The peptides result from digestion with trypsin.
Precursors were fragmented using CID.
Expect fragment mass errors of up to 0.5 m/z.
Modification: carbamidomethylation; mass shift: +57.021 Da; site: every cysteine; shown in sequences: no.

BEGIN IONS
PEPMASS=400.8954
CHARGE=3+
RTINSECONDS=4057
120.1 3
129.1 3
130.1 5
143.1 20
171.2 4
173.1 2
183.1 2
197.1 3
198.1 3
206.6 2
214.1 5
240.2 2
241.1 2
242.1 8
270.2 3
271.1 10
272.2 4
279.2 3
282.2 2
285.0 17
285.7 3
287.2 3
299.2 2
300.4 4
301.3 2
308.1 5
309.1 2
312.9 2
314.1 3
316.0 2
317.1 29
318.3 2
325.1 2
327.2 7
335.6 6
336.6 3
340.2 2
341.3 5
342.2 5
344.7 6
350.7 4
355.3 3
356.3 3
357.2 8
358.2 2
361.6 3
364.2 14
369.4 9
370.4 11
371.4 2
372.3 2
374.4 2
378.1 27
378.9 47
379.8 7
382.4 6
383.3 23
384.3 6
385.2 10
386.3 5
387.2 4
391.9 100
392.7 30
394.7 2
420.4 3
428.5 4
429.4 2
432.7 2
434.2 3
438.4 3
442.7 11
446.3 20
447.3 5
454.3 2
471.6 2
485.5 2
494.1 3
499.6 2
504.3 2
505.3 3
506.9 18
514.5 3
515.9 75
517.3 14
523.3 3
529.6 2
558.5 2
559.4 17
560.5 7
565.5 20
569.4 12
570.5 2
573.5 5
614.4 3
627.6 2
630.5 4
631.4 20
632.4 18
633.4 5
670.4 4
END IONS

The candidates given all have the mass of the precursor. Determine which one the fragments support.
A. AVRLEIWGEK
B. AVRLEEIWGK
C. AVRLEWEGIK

Candidate C: AVRLEWEGIK. The b and y ions that match come to 9 for A, 9 for B and 12 for C.

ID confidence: 0.99
Annotated peaks: a2 143.1, b2 171.2, b5(2+) 285.0, y3 or y5(2+) 317.1, b3 327.2, b6-H2O(2+) 369.4, b6(2+) 378.1, b7(2+) 442.7, y4 446.3, y4 M+1 447.3, y8-H2O(2+) 506.9, y8(2+) 515.9, y9(2+) 565.5, b5 569.4, b5 M+1 570.5